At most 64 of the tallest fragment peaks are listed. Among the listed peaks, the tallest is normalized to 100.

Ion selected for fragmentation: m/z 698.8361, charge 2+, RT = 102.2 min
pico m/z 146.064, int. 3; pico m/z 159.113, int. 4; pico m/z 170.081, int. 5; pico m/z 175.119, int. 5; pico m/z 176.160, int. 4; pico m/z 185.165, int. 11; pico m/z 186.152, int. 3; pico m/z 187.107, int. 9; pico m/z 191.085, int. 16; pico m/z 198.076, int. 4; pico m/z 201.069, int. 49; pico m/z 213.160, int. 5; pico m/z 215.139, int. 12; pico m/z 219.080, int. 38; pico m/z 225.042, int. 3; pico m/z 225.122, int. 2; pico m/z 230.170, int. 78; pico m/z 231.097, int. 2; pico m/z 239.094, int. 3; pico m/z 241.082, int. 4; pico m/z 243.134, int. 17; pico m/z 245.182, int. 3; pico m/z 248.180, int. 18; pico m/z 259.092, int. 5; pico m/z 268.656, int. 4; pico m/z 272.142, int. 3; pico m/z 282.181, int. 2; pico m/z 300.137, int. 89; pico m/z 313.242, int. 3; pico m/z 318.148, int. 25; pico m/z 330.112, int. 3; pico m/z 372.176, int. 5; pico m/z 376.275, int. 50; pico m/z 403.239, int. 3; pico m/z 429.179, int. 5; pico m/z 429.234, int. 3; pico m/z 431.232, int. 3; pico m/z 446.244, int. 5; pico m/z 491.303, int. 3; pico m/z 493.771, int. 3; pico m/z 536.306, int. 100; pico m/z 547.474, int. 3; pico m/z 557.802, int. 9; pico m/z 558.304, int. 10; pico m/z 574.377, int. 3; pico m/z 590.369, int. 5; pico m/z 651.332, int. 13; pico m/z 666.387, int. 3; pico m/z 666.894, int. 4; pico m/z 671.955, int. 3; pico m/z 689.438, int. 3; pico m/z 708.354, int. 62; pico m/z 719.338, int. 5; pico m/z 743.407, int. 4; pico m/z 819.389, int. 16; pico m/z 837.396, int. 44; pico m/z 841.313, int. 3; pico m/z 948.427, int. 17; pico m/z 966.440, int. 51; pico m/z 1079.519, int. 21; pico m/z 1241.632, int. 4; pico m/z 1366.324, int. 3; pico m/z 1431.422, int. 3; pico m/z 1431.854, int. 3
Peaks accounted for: 159.113 (int SV-CO), 185.165 (int VI-CO), 187.107 (int SV), 191.085 (a2), 201.069 (b2-H2O), 213.160 (int VI), 215.139 (int IE-CO), 219.080 (b2), 225.122 (int IE-H2O), 230.170 (whole tag), 231.097 (int EE-CO), 241.082 (int EE-H2O), 243.134 (int IE), 259.092 (int EE), 300.137 (b3-H2O), 318.148 (b3), 372.176 (int IEE), 376.275 (y1), 403.239 (a4), 429.234 (int SVIE), 431.232 (b4), 536.306 (y2), 651.332 (y3), 708.354 (y4), 819.389 (y5-H2O), 837.396 (y5), 948.427 (y6-H2O), 966.440 (y6), 1079.519 (y7)
Best candidate: MSVIEEGDC[Carbamidomethyl]K[TMT6plex]
Certainty: 99%
Formula: C54[13C]4H98N13[15N]O21S2; Calculated monoisotopic mass: 1395.6577 Da; Precursor mass error: -0.0 ppm; Share of listed intensity explained: 83%; Bond coverage: 8 of 9; Protein match: Glycogen phosphorylase, brain form (PYGB, P11216); Species: Homo sapiens; Precursor neutral mass: 1395.658 Da; Stretches of unproven order: M1-S2

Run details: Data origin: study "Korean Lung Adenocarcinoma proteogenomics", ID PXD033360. The sample under study is from Homo sapiens. Experimental condition: material: lung tissue; clinical group: never-smoker lung adenocarcinoma without EGFR or ALK alteration; extract: tryptic peptides, high-pH reversed-phase fraction, global proteome; fraction: 2. The peptides come from proteins digested with trypsin. The instrument in this experiment was Q Exactive; ions were fragmented by HCD.